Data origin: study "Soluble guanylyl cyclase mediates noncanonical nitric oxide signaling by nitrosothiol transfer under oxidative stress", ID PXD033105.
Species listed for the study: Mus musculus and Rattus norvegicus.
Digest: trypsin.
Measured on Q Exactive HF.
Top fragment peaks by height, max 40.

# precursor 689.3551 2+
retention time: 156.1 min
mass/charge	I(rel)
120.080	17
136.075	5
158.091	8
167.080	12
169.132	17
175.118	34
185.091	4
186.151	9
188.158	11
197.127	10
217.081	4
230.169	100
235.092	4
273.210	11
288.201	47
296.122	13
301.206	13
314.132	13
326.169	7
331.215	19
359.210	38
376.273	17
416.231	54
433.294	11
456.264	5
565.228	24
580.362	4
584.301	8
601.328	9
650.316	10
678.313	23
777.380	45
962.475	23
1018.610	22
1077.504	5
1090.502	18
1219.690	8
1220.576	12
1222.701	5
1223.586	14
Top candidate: [+229.1629]-ADC[+45.9877]LVPSEIR 99%
PTMs: a TMT 6/10/11-plex tag on the N-terminus and methylthio (MMTS) blocking on C3 | Elemental formula: C55[13C]4H101N14[15N]O18S2 | Calculated mass: 1376.6995 Da | Precursor error: -2.8 ppm | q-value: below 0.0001 | Precursor neutral mass: 1376.696 Da
Annotated peaks:
ion	m/z
y1-NH3	158.091
PS-H2O internal	167.080
VP-CO internal	169.132
y1	175.118
PS internal	185.091
VP internal	197.127
SE internal	217.081
cleaved tag	230.169
a1	273.210
y2	288.201
PSE-H2O internal	296.122
b1	301.206
PSE internal	314.132
b2	416.231
b3	565.228
y5-NH3	584.301
y5	601.328
a4	650.316
b4	678.313
b5	777.380
y8	962.475
y9	1077.504
b8	1090.502